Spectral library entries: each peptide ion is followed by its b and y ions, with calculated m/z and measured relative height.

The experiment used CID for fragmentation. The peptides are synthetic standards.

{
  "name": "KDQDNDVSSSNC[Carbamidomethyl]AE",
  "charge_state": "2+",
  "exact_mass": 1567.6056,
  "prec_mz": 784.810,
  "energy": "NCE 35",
  "peaks": [[372.188, 32, "b3"], [379.128, 84, "y3"], [487.215, 21, "b4"], [493.171, 42, "y4"], [495.212, 21, "b9++"], [580.203, 53, "y5"], [595.750, 32, "b11++"], [601.258, 63, "b5"], [667.235, 53, "y6"], [675.765, 221, "b12++"], [711.284, 1000, "b13++"], [716.285, 274, "b6"], [754.267, 989, "y7"], [815.353, 769, "b7"], [853.336, 158, "y8"], [902.385, 147, "b8"], [968.363, 63, "y9"], [989.417, 211, "b9"], [1076.449, 84, "b10"], [1082.406, 42, "y10"], [1190.492, 74, "b11"], [1197.432, 84, "y11"], [1325.491, 189, "y12"], [1350.523, 84, "b12"], [1440.518, 42, "y13"]]
}

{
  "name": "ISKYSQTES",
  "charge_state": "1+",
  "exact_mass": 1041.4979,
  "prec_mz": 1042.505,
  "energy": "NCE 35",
  "peaks": [[329.218, 30, "b3"], [464.199, 10, "y4"], [492.282, 180, "b4"], [551.231, 10, "y5"], [579.314, 70, "b5"], [707.372, 370, "b6"], [714.294, 50, "y6"], [808.420, 350, "b7"], [842.389, 280, "y7"], [929.421, 50, "y8"], [937.463, 1000, "b8"]]
}

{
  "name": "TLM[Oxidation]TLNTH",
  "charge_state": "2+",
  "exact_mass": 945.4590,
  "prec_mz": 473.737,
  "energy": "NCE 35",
  "peaks": [[156.077, 20, "y1"], [215.139, 320, "b2"], [257.124, 30, "y2"], [293.153, 20, "y5++"], [362.174, 70, "b3"], [366.671, 440, "y6++"], [371.167, 200, "y3"], [423.213, 60, "y7++"], [463.222, 60, "b4"], [484.251, 60, "y4"], [576.306, 70, "b5"], [585.299, 380, "y5"], [690.349, 20, "b6"], [732.334, 1000, "y6"]]
}

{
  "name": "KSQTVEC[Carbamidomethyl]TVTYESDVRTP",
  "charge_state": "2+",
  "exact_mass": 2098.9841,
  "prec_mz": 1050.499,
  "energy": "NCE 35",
  "peaks": [[373.219, 46, "y3"], [445.241, 11, "b4"], [472.288, 414, "y4"], [517.253, 23, "b9++"], [544.309, 80, "b5"], [587.315, 57, "y5"], [634.312, 23, "y11++"], [649.308, 23, "b11++"], [673.352, 23, "b6"], [674.347, 149, "y6"], [713.830, 23, "b12++"], [757.346, 11, "b13++"], [803.389, 172, "y7"], [814.859, 57, "b14++"], [828.383, 23, "y14++"], [833.382, 80, "b7"], [864.393, 23, "b15++"], [934.430, 103, "b8"], [942.444, 299, "b16++"], [966.453, 276, "y8"], [986.452, 1000, "y17++"], [992.968, 563, "b17++"], [1033.498, 460, "b9"], [1067.500, 345, "y9"], [1134.546, 103, "b10"], [1166.569, 126, "y10"], [1267.616, 184, "y11"], [1297.609, 57, "b11"], [1426.652, 138, "b12"], [1427.647, 287, "y12"], [1513.684, 57, "b13"], [1556.690, 345, "y13"], [1628.711, 368, "b14"], [1655.758, 103, "y14"], [1727.779, 57, "b15"], [1756.806, 69, "y15"], [1971.896, 23, "y17"]]
}

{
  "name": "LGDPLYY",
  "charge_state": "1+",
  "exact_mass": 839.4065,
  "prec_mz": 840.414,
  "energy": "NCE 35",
  "peaks": [[345.145, 30, "y2"], [383.193, 10, "b4"], [496.277, 150, "b5"], [555.281, 190, "y4"], [659.340, 1000, "b6"], [670.308, 20, "y5"]]
}

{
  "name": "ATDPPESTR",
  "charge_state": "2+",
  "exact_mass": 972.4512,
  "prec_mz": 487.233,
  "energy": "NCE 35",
  "peaks": [[173.092, 70, "b2"], [175.119, 50, "y1"], [276.167, 20, "y2"], [288.119, 90, "b3"], [295.151, 30, "y5++"], [343.677, 1000, "y6++"], [363.199, 20, "y3"], [385.172, 30, "b4"], [401.190, 490, "y7++"], [451.714, 110, "y8++"], [589.294, 140, "y5"], [611.267, 20, "b6"], [686.347, 450, "y6"], [799.347, 30, "b8"], [801.374, 290, "y7"]]
}

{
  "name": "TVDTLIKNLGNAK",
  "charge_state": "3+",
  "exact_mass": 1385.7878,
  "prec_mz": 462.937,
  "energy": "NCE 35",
  "peaks": [[201.123, 80, "b2"], [316.150, 20, "b3"], [332.193, 80, "y3"], [372.722, 20, "y7++"], [389.214, 50, "y4"], [417.198, 30, "b4"], [429.264, 180, "y8++"], [443.256, 50, "b8++"], [485.806, 30, "y9++"], [502.298, 20, "y5"], [536.330, 50, "y10++"], [585.330, 120, "b11++"], [593.843, 1000, "y11++"], [616.341, 30, "y6"], [620.848, 10, "b12++"], [643.366, 110, "b6"]]
}